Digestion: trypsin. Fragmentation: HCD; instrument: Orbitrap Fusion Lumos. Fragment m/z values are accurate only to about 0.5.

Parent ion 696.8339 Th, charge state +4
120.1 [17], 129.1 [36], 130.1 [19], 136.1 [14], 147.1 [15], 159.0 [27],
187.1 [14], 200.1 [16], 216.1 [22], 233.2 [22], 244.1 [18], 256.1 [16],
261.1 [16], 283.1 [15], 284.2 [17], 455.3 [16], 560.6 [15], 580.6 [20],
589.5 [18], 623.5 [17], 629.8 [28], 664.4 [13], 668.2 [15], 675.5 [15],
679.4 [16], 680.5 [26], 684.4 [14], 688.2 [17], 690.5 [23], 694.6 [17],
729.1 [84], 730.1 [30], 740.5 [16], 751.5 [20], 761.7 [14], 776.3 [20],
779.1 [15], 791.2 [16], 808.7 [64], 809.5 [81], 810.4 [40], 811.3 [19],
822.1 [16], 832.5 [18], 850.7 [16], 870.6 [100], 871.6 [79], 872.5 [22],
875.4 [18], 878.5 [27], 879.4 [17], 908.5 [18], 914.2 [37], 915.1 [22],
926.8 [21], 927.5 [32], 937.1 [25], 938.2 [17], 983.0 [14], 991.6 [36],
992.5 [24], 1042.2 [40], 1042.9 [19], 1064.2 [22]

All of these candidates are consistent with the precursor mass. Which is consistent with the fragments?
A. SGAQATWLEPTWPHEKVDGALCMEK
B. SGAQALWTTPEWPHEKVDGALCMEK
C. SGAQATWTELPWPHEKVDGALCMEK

Answer: C (SGAQATWTELPWPHEKVDGALCMEK). The b and y ions that match come to 11 for A, 10 for B and 14 for C.

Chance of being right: 99%
What each peak is: y1-H2O+ = 129.1, y1+ = 147.1, imm. W = 159.0, b3+ = 216.1, y12++ = 680.5, b7-H2O+ = 684.4, y13++ = 729.1, y14++ = 822.1, y15++ = 870.6, y17++ = 991.6, y18++ = 1042.2